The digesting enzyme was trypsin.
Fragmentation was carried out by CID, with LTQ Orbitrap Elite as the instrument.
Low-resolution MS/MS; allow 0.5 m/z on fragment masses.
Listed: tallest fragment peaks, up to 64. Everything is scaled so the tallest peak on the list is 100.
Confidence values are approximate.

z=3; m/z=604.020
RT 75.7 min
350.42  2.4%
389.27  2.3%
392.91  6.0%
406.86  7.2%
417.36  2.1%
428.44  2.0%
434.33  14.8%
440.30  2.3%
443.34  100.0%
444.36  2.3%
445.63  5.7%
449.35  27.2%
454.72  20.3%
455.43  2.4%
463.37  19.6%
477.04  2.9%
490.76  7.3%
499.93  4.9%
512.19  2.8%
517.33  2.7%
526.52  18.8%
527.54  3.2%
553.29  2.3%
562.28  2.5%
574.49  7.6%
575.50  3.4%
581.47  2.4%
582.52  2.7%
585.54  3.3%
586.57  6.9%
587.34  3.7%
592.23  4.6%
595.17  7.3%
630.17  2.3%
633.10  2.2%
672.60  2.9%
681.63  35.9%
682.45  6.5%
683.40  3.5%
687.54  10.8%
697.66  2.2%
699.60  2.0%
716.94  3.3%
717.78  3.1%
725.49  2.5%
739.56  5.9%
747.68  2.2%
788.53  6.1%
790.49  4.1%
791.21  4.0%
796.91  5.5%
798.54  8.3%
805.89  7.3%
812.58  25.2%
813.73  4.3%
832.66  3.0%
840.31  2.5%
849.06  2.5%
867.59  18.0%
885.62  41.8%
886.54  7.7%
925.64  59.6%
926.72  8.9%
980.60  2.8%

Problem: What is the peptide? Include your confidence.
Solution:
- ISNIRDLLPTLEQVAK, 99%

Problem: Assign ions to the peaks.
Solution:
434.33  y(8)-H2O^2
443.34  y(8)^2
454.72  b(8)-H2O^2 or b(8)-NH3^2
463.37  b(8)^2
499.93  y(9)^2
574.49  y(5)
575.50  y(5) isotope
687.54  y(6)
788.53  y(7)
812.58  b(7)
813.73  b(7) isotope
849.06  y(15)^2
867.59  y(8)-H2O
885.62  y(8)
886.54  y(8) isotope
925.64  b(8)
926.72  b(8) isotope

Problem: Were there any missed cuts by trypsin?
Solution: 1 found, after R5.

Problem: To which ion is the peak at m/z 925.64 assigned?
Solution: The ion at m/z 925.64 is b(8), corresponding to the first 8 residues (ISNIRDLL), charge 1+.